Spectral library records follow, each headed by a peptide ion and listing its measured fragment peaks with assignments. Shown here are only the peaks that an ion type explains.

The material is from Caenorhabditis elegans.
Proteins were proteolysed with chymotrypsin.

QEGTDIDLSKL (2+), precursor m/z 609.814
131.082|23 = internal GT-CO
141.066|12 = internal GT-H2O
159.076|10 = internal GT
198.124|18 = internal SK-H2O
201.123|25 = internal LS
216.134|100 = internal SK
217.082|14 = internal TD
229.118|18 = internal DI
230.114|37 = a2
240.098|25 = b2-H2O
243.171|11 = y2-NH3
256.093|23 = internal GTD-H2O
258.109|17 = b2
260.197|69 = y2
274.103|15 = internal GTD
298.104|12 = b3-NH3
316.150|10 = internal DLS
329.219|15 = y3-H2O
344.145|25 = internal DID
347.229|63 = y3
399.151|25 = b4-NH3
429.235|7 = internal IDLS
445.192|8 = internal TDID
457.229|7 = internal DIDL
460.314|32 = y4
513.194|54 = b5-H2O
575.340|58 = y5
626.278|22 = b6-H2O
688.424|33 = y6
741.305|99 = b7-H2O
785.443|7 = y7-H2O
803.451|35 = y7
854.389|30 = b8-H2O
941.419|22 = b9-H2O
961.518|37 = y9
1087.523|20 = b10
1090.561|8 = y10
Assignment confidence: high

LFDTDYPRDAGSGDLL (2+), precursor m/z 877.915
233.165|100 = a2
245.186|12 = y2
260.089|7 = internal SGD
261.160|31 = b2
314.098|16 = internal DTD-H2O
332.109|12 = internal DTD
376.187|18 = b3
479.179|13 = internal FDTD
495.171|8 = internal DTDY
903.456|10 = y9
1000.508|75 = y10
1123.503|11 = b9
1163.571|58 = y11
1278.599|24 = y12
1379.647|22 = y13
1494.666|37 = y14
1510.643|63 = b14
Assignment confidence: high